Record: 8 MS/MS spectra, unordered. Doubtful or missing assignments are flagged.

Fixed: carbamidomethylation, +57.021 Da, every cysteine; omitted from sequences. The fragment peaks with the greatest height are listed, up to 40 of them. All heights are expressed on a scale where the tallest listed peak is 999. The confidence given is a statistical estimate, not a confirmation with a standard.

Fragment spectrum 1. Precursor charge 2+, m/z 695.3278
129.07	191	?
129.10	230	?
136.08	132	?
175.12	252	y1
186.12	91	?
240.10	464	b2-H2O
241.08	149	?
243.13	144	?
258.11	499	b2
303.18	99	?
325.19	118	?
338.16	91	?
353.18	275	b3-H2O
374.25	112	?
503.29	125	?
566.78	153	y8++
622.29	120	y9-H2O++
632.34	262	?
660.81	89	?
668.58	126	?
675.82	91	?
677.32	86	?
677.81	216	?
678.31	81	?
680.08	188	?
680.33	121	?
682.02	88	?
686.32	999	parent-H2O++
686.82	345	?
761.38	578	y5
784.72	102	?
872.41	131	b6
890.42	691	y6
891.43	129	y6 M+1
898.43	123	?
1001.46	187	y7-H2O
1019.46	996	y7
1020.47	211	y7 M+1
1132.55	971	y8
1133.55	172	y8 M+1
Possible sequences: {"KELEQ[Deamidated]Y[Phospho]MIVR": "moderate, 70%"}

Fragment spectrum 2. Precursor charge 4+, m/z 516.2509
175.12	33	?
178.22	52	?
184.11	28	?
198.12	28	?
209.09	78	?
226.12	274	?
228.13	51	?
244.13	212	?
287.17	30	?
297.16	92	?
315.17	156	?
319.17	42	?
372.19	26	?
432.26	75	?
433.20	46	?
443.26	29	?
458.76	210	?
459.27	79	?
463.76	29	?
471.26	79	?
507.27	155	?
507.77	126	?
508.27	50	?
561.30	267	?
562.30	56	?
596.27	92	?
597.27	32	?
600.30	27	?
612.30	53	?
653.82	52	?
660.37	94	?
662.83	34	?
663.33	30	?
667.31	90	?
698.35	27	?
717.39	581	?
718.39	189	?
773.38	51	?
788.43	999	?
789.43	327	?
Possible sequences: no peptide assigned

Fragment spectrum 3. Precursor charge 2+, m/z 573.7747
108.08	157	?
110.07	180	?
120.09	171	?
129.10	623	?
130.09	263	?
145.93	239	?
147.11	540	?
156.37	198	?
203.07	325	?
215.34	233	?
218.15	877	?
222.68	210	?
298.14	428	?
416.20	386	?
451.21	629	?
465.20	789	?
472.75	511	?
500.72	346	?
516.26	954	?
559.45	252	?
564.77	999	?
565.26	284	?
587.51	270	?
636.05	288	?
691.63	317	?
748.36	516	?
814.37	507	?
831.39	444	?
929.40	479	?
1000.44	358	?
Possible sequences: not identified

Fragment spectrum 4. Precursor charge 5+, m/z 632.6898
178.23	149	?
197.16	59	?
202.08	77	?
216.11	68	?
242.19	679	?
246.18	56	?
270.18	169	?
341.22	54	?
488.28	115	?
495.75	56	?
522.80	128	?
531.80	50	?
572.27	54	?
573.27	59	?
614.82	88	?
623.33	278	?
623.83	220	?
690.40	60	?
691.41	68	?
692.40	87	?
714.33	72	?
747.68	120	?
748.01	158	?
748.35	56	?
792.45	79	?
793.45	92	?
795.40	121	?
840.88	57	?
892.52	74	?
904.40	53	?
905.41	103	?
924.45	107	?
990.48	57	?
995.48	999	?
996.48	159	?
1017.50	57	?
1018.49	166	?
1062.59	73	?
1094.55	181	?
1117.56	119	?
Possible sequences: not identified

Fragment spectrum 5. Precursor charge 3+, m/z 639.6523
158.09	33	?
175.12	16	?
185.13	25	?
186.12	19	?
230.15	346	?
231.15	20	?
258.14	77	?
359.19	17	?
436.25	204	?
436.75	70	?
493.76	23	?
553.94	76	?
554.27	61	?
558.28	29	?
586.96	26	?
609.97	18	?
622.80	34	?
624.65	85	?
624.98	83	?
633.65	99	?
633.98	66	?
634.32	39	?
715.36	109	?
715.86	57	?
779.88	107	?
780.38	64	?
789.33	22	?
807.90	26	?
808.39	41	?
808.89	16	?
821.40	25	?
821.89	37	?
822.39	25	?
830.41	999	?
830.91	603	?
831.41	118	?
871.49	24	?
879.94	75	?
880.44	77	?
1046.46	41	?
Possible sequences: no peptide assigned

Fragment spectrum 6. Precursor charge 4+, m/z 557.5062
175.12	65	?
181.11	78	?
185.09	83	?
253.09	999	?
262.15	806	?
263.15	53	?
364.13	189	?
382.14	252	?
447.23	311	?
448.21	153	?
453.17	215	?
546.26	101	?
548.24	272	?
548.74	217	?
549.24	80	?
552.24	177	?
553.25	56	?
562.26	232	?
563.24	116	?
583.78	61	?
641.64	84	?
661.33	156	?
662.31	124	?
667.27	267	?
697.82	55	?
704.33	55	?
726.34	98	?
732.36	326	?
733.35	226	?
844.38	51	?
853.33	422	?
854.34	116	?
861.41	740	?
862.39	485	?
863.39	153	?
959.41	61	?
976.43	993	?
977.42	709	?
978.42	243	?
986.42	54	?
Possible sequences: none found

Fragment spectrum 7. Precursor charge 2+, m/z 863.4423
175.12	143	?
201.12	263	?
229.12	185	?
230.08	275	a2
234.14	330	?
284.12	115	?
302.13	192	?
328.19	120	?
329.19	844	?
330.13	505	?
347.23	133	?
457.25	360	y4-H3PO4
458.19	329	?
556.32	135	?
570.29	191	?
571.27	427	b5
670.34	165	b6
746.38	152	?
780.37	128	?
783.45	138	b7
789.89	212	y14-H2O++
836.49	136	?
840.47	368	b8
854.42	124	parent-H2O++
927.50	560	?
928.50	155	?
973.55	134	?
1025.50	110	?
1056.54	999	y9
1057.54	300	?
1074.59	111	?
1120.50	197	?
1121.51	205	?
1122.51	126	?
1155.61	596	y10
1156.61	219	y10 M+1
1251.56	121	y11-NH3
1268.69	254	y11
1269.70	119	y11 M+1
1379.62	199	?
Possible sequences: {"EKLSLVIGQ[Deamidated]N[Deamidated]SNT[Phospho]LK": "low, 45%", "EKLSLVIGQ[Deamidated]NSNT[Phospho]LK picked at isotope +1": "very low, 15%", "EKLSLVIGQ[Deamidated]NSN[Deamidated]T[Phospho]LK": "very low, 10%", "EKLSLVIGQNSN[Deamidated]T[Phospho]LK picked at isotope +1": "very low, 10%"}

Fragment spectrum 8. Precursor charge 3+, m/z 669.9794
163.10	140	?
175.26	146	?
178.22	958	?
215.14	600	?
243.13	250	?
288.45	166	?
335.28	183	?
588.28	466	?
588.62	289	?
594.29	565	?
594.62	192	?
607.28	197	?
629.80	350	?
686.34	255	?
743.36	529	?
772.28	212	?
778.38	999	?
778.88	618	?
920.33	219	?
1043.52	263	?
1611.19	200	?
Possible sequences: unknown

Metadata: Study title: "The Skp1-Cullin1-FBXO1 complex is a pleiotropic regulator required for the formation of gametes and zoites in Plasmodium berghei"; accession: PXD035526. The sample was sourced from Plasmodium berghei anka. Fragments were measured at unit resolution, so match them within 0.5 m/z.